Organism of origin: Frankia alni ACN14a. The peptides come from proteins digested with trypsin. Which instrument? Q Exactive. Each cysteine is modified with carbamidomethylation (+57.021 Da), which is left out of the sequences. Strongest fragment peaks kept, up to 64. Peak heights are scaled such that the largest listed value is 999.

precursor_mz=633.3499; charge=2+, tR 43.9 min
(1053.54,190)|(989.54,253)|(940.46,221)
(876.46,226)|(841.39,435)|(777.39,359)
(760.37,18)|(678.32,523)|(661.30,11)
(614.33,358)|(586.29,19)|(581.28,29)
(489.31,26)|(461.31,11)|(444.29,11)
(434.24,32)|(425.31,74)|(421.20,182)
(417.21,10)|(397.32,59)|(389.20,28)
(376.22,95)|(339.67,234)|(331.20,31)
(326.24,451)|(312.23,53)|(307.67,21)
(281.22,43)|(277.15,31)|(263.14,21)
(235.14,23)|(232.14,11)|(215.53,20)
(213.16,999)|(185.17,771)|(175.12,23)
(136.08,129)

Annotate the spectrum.
m/z 175.12: y1 +R
m/z 232.14: y2 +G
m/z 434.24: y4 +TT
m/z 581.28: y5 +M(ox)
m/z 678.32: y6 +P
m/z 339.67: y6 2+
m/z 841.39: y7 +Y
m/z 421.20: y7 2+
m/z 940.46: y8 +V
m/z 1053.54: y9 +L
m/z 213.16: b2 +LV
m/z 326.24: b3 +L
m/z 425.31: b4 +V
m/z 417.21: y4-NH3
m/z 614.33: y6-CH4SO
m/z 661.30: y6-NH3
m/z 307.67: y6-CH4SO 2+
m/z 777.39: y7-CH4SO
m/z 389.20: y7-CH4SO 2+
m/z 876.46: y8-CH4SO
m/z 989.54: y9-CH4SO
m/z 185.17: a2
m/z 397.32: a4
m/z 235.14: internal VY-CO
m/z 263.14: internal VY
m/z 312.23: internal VLV
m/z 376.22: internal LVY
m/z 136.08: Imm-Y

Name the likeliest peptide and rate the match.
- LVLVYPM(ox)TTGR 0.99

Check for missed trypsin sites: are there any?
Zero.

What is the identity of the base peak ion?
m/z: 213.16 | Ion: b2 | Description: the first 2 residues (LV), charge 1+

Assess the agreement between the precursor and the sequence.
Taking 633.3497 as the calculated m/z, the error equals +0.2 ppm.

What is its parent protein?
Anti-oxydant protein, AhpC/TSA family (FRAAL0302, Q0RTW8), residues 144 to 154.